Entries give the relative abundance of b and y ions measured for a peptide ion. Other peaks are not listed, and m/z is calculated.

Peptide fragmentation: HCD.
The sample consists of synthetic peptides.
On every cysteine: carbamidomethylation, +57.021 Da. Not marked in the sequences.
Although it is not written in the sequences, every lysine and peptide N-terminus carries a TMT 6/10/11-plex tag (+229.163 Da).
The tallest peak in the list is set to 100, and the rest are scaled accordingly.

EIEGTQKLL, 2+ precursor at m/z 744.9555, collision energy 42
132.1019; 2 "y1+"
359.2128; 100 "b1+"
416.2787; 15 "y5++"
472.2969; 34 "b2+"
601.3395; 34 "b3+"
602.4438; 23 "y3+"
622.8661; 26 "b7++"
658.3609; 20 "b4+"
679.4082; 13 "b8++"
730.5024; 10 "y4+"
759.4086; 18 "b5+"
831.5501; 6 "y5+"
887.4672; 18 "b6+"
1017.6142; 13 "y7+"
1130.6982; 8 "y8+"

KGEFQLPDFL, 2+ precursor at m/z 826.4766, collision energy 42
132.1019; 2 "y1+"
279.1703; 20 "y2+"
394.1973; 1 "y3+"
491.2500; 8 "y4+"
524.8132; 100 "b5++"
581.3552; 10 "b6++"
587.4281; 14 "b1+"
644.4496; 5 "b2+"
687.3951; 7 "b8++"
773.4922; 22 "b3+"
920.5605; 15 "b4+"
1048.6191; 22 "b5+"
1161.7032; 2 "b6+"

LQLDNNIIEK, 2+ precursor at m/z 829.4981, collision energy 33
343.2543; 88 "b1+"
376.2757; 99 "y1+"
471.3128; 82 "b2+"
505.3183; 68 "y2+"
584.3969; 33 "b3+"
618.4024; 64 "y3+"
658.3746; 2 "y9++"
699.4238; 100 "b4+"
731.4865; 23 "y4+"
813.4668; 19 "b5+"
845.5294; 19 "y5+"
927.5097; 38 "b6+"
959.5723; 57 "y6+"
1040.5938; 32 "b7+"
1074.5992; 26 "y7+"
1153.6779; 22 "b8+"
1187.6833; 20 "y8+"
1282.7205; 16 "b9+"
1315.7419; 18 "y9+"

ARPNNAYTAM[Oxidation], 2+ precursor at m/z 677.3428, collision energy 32
166.0532; 39 "y1+"
237.0903; 24 "y2+"
301.2073; 2 "b1+"
338.1380; 9 "y3+"
391.7272; 7 "b5++"
427.2457; 18 "b6++"
457.3084; 7 "b2+"
501.2014; 3 "y4+"
508.7774; 47 "b7++"
559.3012; 100 "b8++"
594.8198; 98 "b9++"
782.4471; 6 "b5+"
853.4842; 15 "b6+"
897.3771; 3 "y8+"
1016.5475; 36 "b7+"
1053.4781; 1 "y9+"
1117.5952; 24 "b8+"
1188.6323; 21 "b9+"

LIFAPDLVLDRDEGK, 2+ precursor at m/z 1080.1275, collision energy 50
343.2543; 100 "b1+"
376.2757; 4 "y1+"
433.2972; 9 "y2+"
456.3383; 40 "b2+"
562.3398; 8 "y3+"
603.4067; 15 "b3+"
674.4438; 5 "b4+"
677.3668; 4 "y4+"
833.4678; 5 "y5+"
886.5236; 4 "b6+"
1273.7313; 1 "y9+"

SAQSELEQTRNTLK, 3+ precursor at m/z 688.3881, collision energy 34
317.2022; 44 "b1+"
376.2757; 72 "y1+"
388.2393; 32 "b2+"
430.7794; 8 "y5++"
481.3032; 13 "y6++"
489.3598; 41 "y2+"
516.2979; 33 "b3+"
545.3325; 82 "y7++"
590.4075; 38 "y3+"
603.3300; 23 "b4+"
609.8538; 11 "y8++"
666.3959; 100 "y9++"
680.3569; 40 "b10++"
704.4504; 55 "y4+"
730.9172; 12 "y10++"
732.3726; 96 "b5+"
737.3784; 15 "b11++"
774.4332; 36 "y11++"
787.9022; 13 "b12++"
838.4625; 24 "y12++"
844.4443; 14 "b13++"
845.4566; 40 "b6+"
873.9810; 35 "y13++"
974.4992; 43 "b7+"
1102.5577; 10 "b8+"

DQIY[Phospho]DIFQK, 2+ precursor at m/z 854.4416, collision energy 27
345.1971; 100 "b1+"
376.2757; 64 "y1+"
473.2557; 27 "b2+"
504.3343; 41 "y2+"
586.3398; 27 "b3+"
651.4027; 27 "y3+"
764.4868; 60 "y4+"
829.3694; 8 "b4+"
879.5137; 9 "y5+"
944.3964; 68 "b5+"
1057.4805; 22 "b6+"
1122.5433; 19 "y6+"
1204.5488; 14 "b7+"
1235.6274; 14 "y7+"
1332.6074; 18 "b8+"
1363.6860; 6 "y8+"

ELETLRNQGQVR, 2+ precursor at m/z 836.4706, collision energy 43
175.1190; 100 "y1+"
274.1874; 15 "y2+"
359.2128; 91 "b1+"
459.2674; 20 "y4+"
472.2969; 34 "b2+"
485.7807; 6 "y8++"
486.2898; 12 "b6++"
536.3045; 14 "y9++"
587.3260; 13 "y5+"
600.8258; 6 "y10++"
601.3395; 50 "b3+"
635.8513; 8 "b9++"
657.3679; 19 "y11++"
699.8806; 14 "b10++"
701.3689; 23 "y6+"
702.3871; 47 "b4+"
815.4712; 28 "b5+"

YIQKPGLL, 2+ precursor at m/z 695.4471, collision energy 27
245.1860; 2 "y2+"
393.2336; 40 "b1+"
399.2602; 23 "y4+"
496.3207; 100 "b4++"
506.3176; 26 "b2+"
544.8470; 4 "b5++"
573.3578; 18 "b6++"
629.8998; 96 "b7++"
634.3762; 15 "b3+"
756.5181; 18 "y5+"
884.5767; 19 "y6+"
991.6341; 16 "b4+"
997.6607; 19 "y7+"

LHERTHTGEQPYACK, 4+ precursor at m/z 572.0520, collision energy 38
268.6568; 8 "y2++"
343.2543; 3 "b1+"
368.8752; 2 "b7+++"
376.2757; 23 "y1+"
387.8824; 2 "b8+++"
430.8966; 13 "b9+++"
434.2334; 10 "y5++"
473.5828; 33 "b10+++"
502.2854; 10 "b6++"
505.9337; 4 "b11+++"
536.3064; 48 "y2+"
552.8092; 4 "b7++"
581.3199; 6 "b8++"
607.3435; 62 "y3+"
609.3558; 6 "b3+"
645.8412; 52 "b9++"
709.8705; 100 "b10++"
758.3969; 3 "b11++"
770.4068; 11 "y4+"
839.9286; 3 "b12++"
867.4596; 8 "y5+"
875.4471; 2 "b13++"

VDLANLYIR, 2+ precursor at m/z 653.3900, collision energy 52
175.1190; 73 "y1+"
288.2030; 10 "y2+"
329.2386; 21 "b1+"
444.2656; 100 "b2+"
451.2664; 6 "y3+"
557.3496; 50 "b3+"
564.3504; 3 "y4+"
628.3867; 50 "b4+"
678.3933; 2 "y5+"
742.4297; 49 "b5+"
749.4304; 3 "y6+"
855.5137; 3 "b6+"
862.5145; 10 "y7+"
977.5414; 1 "y8+"

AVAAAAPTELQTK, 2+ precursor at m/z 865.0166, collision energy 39
301.2073; 100 "b1+"
376.2757; 44 "y1+"
400.2757; 78 "b2+"
471.3128; 85 "b3+"
477.3234; 43 "y2+"
523.3082; 1 "y7++"
542.3500; 89 "b4+"
605.3820; 26 "y3+"
613.3871; 97 "b5+"
684.4242; 62 "b6+"
718.4661; 20 "y4+"
847.5087; 7 "y5+"
882.5247; 3 "b8+"
948.5563; 4 "y6+"
1011.5672; 6 "b9+"
1045.6091; 33 "y7+"
1116.6462; 9 "y8+"
1124.6512; 2 "b10+"
1187.6833; 6 "y9+"
1252.7098; 1 "b11+"
1258.7205; 3 "y10+"
1329.7576; 5 "y11+"
1428.8259; 2 "y12+"

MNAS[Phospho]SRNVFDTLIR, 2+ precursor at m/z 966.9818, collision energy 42
175.1190; 75 "y1+"
288.2030; 11 "y2+"
361.2107; 24 "b1+"
401.2871; 6 "y3+"
475.2536; 31 "b2+"
502.3347; 100 "y4+"
546.2907; 12 "b3+"
610.8409; 2 "y10++"
617.3617; 4 "y5+"
764.4301; 6 "y6+"
863.4985; 4 "y7+"
977.5414; 5 "y8+"